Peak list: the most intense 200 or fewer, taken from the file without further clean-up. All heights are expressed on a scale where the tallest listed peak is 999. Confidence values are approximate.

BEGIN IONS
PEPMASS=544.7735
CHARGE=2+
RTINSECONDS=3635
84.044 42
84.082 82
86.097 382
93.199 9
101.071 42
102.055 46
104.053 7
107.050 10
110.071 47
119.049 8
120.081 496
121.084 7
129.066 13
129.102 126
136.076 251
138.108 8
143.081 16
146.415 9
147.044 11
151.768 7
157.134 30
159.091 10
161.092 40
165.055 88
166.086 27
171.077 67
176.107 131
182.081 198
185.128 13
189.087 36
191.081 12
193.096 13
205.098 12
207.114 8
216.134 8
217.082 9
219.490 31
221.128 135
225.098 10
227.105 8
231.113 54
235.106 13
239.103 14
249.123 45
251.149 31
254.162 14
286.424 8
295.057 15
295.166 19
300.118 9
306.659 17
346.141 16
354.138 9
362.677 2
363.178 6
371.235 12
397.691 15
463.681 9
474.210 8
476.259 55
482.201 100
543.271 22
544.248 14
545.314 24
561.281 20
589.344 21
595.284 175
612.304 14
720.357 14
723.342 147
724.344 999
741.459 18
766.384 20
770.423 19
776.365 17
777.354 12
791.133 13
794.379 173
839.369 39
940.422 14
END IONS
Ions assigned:
- y1+, 182.081
- y2+, 295.166
- b2+, 225.098
- b3+, 354.138
- b4+, 482.201
- b5+, 595.284
- b6+, 723.342
- b7+, 794.379
- b7++, 397.691
- b7-H2O+, 776.365
- b7-NH3+, 777.354
- a7+, 766.384
- imm E-H2O, 84.044
- imm L/I, 86.097
- imm Q, 101.071
- imm E, 102.055
- imm H, 110.071
- imm Y, 136.076
Assignment: HSEQLQALY (prob. 99%)
PTMs: none
Calculated mass: 1087.5298 Da
Precursor mass error: +2.4 ppm
Backbone bonds with an ion: 7 of 8
Species: Homo sapiens
Neutral mass: 1087.532 Da

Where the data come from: Material from Homo sapiens was analysed. Recorded for this sample: extract: MHC class I immunoprecipitated peptides. Measurement was carried out with no protease digestion. Instrument used: orbitrap.